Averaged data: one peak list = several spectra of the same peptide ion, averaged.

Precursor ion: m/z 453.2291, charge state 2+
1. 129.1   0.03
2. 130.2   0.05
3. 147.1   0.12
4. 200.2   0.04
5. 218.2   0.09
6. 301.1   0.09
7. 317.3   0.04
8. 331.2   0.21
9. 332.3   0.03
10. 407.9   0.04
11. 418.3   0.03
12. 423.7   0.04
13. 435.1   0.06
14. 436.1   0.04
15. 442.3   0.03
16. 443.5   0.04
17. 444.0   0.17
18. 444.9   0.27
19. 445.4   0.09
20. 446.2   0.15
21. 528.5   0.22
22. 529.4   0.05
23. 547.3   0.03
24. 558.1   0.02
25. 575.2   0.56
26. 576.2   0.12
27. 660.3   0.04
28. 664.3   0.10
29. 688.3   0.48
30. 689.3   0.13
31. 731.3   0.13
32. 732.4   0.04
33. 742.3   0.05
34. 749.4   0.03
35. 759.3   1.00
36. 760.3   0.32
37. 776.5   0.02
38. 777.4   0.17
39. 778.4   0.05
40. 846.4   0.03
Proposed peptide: RC(+57.02)EELAK
Estimated confidence: 99%
Chemical formula: C36H64N12O13S
Matched intensity: 71%
Protein match: 6-phosphogluconate dehydrogenase, decarboxylating (SPBC660.16, P78812)
Protein positions: 115-121
Species: Schizosaccharomyces pombe
Interpreted peaks: 147.1 [y1] | 218.2 [y2] | 331.2 [y3] | 749.4 [y6] | 446.2 [b3] | 575.2 [b4] | 688.3 [b5] | 759.3 [b6] | 200.2 [y2-H2O] | 442.3 [y4-H2O] | 558.1 [b4-NH3] | 742.3 [b6-NH3] | 418.3 [a3] | 547.3 [a4] | 660.3 [a5] | 731.3 [y6-H2O or a6] | 444.0 [parent-H2O²⁺] | 576.2 [b4 isotope] | 689.3 [b5 isotope] | 760.3 [b6 isotope]

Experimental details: The sample was taken from Schizosaccharomyces pombe. Fragmentation method: CID. Fragments were measured at unit resolution, so match them within 0.5 m/z.